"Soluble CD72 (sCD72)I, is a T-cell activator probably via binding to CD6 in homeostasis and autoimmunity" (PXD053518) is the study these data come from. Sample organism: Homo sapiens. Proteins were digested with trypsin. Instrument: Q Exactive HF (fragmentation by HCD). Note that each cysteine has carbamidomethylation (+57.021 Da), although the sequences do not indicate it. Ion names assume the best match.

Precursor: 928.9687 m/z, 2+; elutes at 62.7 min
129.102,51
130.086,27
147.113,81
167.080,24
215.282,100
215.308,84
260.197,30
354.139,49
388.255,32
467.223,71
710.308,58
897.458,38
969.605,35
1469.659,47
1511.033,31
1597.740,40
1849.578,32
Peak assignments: {"y1+": 147.113, "y2+": 260.197, "y3+": 388.255, "b4+": 354.139, "b5+": 467.223, "b7+": 710.308, "b14+": 1469.659, "b15+": 1597.740, "y1-H2O+": 129.102, "y1-NH3+": 130.086}
Likeliest peptide: [-17.0265]-QGANINEIRQM[+15.9949]SGAQIK
Certainty: 90%
Mods: cyclisation to pyroglutamate on the N-terminus and oxidation on M11 | Calculated mass: 1855.9210 Da | Error: +1.0 ppm | Share of listed intensity explained: 59% | Bonds covered: 6 of 16 | From protein: Poly(rC)-binding protein 1 (PCBP1, Q15365) | Measured neutral mass: 1855.923 Da | Residues whose order the peaks leave open: Q1-N4, N6-E7, I8-A14